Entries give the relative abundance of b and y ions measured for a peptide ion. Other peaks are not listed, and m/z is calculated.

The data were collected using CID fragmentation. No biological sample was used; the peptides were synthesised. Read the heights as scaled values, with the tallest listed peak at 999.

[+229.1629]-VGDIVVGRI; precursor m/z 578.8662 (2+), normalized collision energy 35
(328.7263 30) (y6 2+)
(329.2386 90) (b1)
(345.2245 20) (y3)
(386.2601 30) (b2)
(414.7505 10) (y8 2+)
(444.2929 30) (y4)
(501.2870 999) (b3)
(513.3189 260) (b8 2+)
(543.3613 220) (y5)
(614.3711 130) (b4)
(656.4454 849) (y6)
(713.4395 300) (b5)
(771.4723 30) (y7)
(812.5079 160) (b6)
(828.4938 180) (y8)
(869.5294 60) (b7)

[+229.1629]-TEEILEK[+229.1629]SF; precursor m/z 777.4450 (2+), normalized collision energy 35
(331.2179 120) (b1)
(460.2605 340) (b2)
(589.3031 719) (b3)
(610.3762 679) (y3)
(612.3397 40) (y8 2+)
(651.3895 999) (b7 2+)
(694.9055 669) (b8 2+)
(702.3871 500) (b4)
(739.4188 390) (y4)
(815.4712 400) (b5)
(852.5028 539) (y5)
(944.5138 679) (b6)
(965.5869 500) (y6)
(1094.6295 430) (y7)
(1223.6721 280) (y8)

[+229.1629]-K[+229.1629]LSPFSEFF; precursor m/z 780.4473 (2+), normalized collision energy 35
(313.1547 20) (y2)
(442.8021 10) (b4 2+)
(516.3363 100) (b5 2+)
(559.8524 130) (b6 2+)
(587.4281 80) (b1)
(624.3737 999) (b7 2+)
(697.9078 629) (b8 2+)
(700.5121 70) (b2)
(787.5442 80) (b3)
(860.3825 10) (y7)
(1031.6654 40) (b5)
(1118.6974 30) (b6)
(1247.7400 50) (b7)

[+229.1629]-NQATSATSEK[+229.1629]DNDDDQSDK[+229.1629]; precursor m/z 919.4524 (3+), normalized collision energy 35
(344.2131 60) (b1)
(376.2757 440) (y1)
(472.2717 90) (b2)
(491.3027 30) (y2)
(543.3088 90) (b3)
(578.3347 60) (y3)
(583.2621 10) (y8 2+)
(644.3565 90) (b4)
(706.3933 370) (y4)
(731.3885 50) (b5)
(738.9066 120) (b10 2+)
(796.4200 769) (b11 2+)
(802.4257 70) (b6)
(819.4046 110) (y10 2+)
(821.4202 380) (y5)
(853.4415 110) (b12 2+)
(903.4733 70) (b7)
(910.9550 230) (b13 2+)
(936.4471 270) (y6)
(968.4684 629) (b14 2+)
(977.9657 80) (y13 2+)
(990.5054 10) (b8)
(1013.4843 70) (y14 2+)
(1025.9819 999) (b15 2+)
(1051.4741 30) (y7)
(1057.0002 130) (y15 2+)
(1090.0112 50) (b16 2+)
(1107.5242 160) (y16 2+)
(1119.5480 70) (b9)
(1133.5272 20) (b17 2+)
(1143.0427 180) (y17 2+)
(1165.5171 280) (y8)
(1191.0406 989) (b18 2+)
(1207.0720 60) (y18 2+)
(1280.5439 60) (y9)
(1591.8328 30) (b11)

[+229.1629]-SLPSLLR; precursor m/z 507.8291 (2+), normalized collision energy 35
(175.1190 420) (y1)
(288.2030 20) (y2)
(317.2022 260) (b1)
(349.7316 10) (y6 2+)
(401.2871 30) (y3)
(430.2863 410) (b2)
(527.3391 20) (b3)
(585.3719 480) (y5)
(614.3711 310) (b4)
(698.4559 230) (y6)
(727.4551 999) (b5)
(840.5392 889) (b6)

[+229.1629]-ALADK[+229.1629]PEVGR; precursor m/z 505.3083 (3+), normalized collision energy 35
(175.1190 40) (y1)
(230.6293 70) (y4 2+)
(301.2073 40) (b1)
(331.2088 170) (y3)
(414.2914 40) (b2)
(457.7847 999) (y6 2+)
(460.2514 10) (y4)
(479.3103 200) (b5 2+)
(485.3285 40) (b3)
(515.2982 20) (y7 2+)
(527.8367 10) (b6 2+)
(550.8167 30) (y8 2+)
(557.3042 60) (y5)
(592.3580 280) (b7 2+)
(600.3555 450) (b4)
(607.3588 70) (y9 2+)
(641.8922 110) (b8 2+)
(670.4030 210) (b9 2+)

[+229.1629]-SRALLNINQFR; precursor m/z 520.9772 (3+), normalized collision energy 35
(175.1190 110) (y1)
(225.6266 20) (y3 2+)
(237.1553 110) (b2 2+)
(272.6739 40) (b3 2+)
(317.2022 10) (b1)
(322.1874 70) (y2)
(329.2159 60) (b4 2+)
(339.1901 10) (y5 2+)
(385.7579 80) (b5 2+)
(442.7794 589) (b6 2+)
(450.2459 120) (y3)
(452.7536 10) (y7 2+)
(473.3033 30) (b2)
(499.3214 320) (b7 2+)
(509.2956 80) (y8 2+)
(544.3405 20) (b3)
(556.3429 340) (b8 2+)
(564.2889 629) (y4)
(620.3722 999) (b9 2+)
(622.8647 30) (y10 2+)
(657.4245 40) (b4)
(677.3729 300) (y5)
(693.9064 400) (b10 2+)
(770.5086 30) (b5)
(791.4158 310) (y6)
(884.5515 90) (b6)
(904.4999 70) (y7)
(997.6356 10) (b7)
(1017.5840 30) (y8)
(1088.6211 40) (y9)
(1111.6785 30) (b8)
(1239.7371 10) (b9)

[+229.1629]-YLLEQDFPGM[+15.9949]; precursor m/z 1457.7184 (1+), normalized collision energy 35
(506.3176 50) (b2)
(619.4017 70) (b3)
(748.4443 150) (b4)
(876.5028 130) (b5)
(991.5298 949) (b6)
(1138.5981 999) (b7)
(1235.6510 40) (b8)
(1292.6724 100) (b9)

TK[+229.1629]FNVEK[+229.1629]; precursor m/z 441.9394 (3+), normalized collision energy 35
(230.1601 80) (b2 2+)
(302.6970 120) (y3 2+)
(303.6943 20) (b3 2+)
(359.7185 100) (y4 2+)
(360.7157 290) (b4 2+)
(376.2757 659) (y1)
(410.2499 500) (b5 2+)
(433.2527 150) (y5 2+)
(459.3128 290) (b2)
(474.7712 190) (b6 2+)
(505.3183 999) (y2)
(604.3867 220) (y3)
(606.3813 130) (b3)
(718.4297 20) (y4)
(720.4242 70) (b4)

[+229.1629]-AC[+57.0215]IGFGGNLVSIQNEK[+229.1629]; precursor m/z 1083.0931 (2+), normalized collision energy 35
(376.2757 150) (y1)
(461.2380 240) (b2)
(505.3183 80) (y2)
(574.3220 200) (b3)
(619.3613 200) (y3)
(631.3435 250) (b4)
(637.3693 20) (y9 2+)
(747.4199 350) (y4)
(778.4119 290) (b5)
(835.4333 150) (b6)
(852.9777 10) (y14 2+)
(860.5039 190) (y5)
(892.4548 120) (b7)
(932.9930 20) (y15 2+)
(947.5359 999) (y6)
(1006.4977 360) (b8)
(1046.6044 350) (y7)
(1119.5818 460) (b9)
(1159.6884 160) (y8)
(1218.6503 709) (b10)
(1273.7313 100) (y9)
(1305.6823 220) (b11)
(1330.7528 140) (y10)
(1387.7743 410) (y11)
(1418.7664 120) (b12)
(1534.8427 140) (y12)
(1546.8250 140) (b13)
(1591.8641 450) (y13)
(1660.8678 80) (b14)
(1704.9482 100) (y14)
(1789.9104 140) (b15)
(1864.9789 90) (y15)

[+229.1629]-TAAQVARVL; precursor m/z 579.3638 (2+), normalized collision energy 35
(231.1703 40) (y2)
(331.2179 140) (b1)
(343.2214 10) (y6 2+)
(387.2714 50) (y3)
(402.2550 130) (b2)
(414.2585 20) (y8 2+)
(458.3085 80) (y4)
(464.2823 999) (b7 2+)
(473.2921 270) (b3)
(513.8165 619) (b8 2+)
(557.3770 430) (y5)
(601.3507 360) (b4)
(685.4355 100) (y6)
(700.4191 300) (b5)
(756.4727 170) (y7)
(771.4562 210) (b6)
(827.5098 290) (y8)

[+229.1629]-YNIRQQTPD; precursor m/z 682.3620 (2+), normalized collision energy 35
(231.0975 250) (y2)
(332.1452 60) (y3)
(372.6854 10) (y6 2+)
(388.7345 120) (b4 2+)
(393.2336 130) (b1)
(452.7637 130) (b5 2+)
(460.2038 30) (y4)
(486.2489 60) (y8 2+)
(507.2765 220) (b2)
(516.7930 360) (b6 2+)
(567.3169 999) (b7 2+)
(588.2624 20) (y5)
(615.8433 579) (b8 2+)
(620.3605 190) (b3)
(744.3635 180) (y6)
(776.4617 270) (b4)
(857.4476 120) (y7)
(904.5202 120) (b5)
(971.4905 310) (y8)
(1032.5787 140) (b6)
(1133.6265 210) (b7)

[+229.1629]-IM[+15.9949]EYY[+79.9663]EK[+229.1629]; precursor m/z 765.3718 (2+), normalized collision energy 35
(343.2543 859) (b1)
(376.2757 889) (y1)
(456.2093 20) (y4 2+)
(490.2897 220) (b2)
(505.3183 140) (y2)
(594.2483 50) (y6 2+)
(619.3323 420) (b3)
(748.3480 310) (y3)
(782.3956 240) (b4)
(911.4113 999) (y4)
(1025.4253 200) (b5)
(1040.4539 10) (y5)
(1154.4679 659) (b6)
(1187.4893 659) (y6)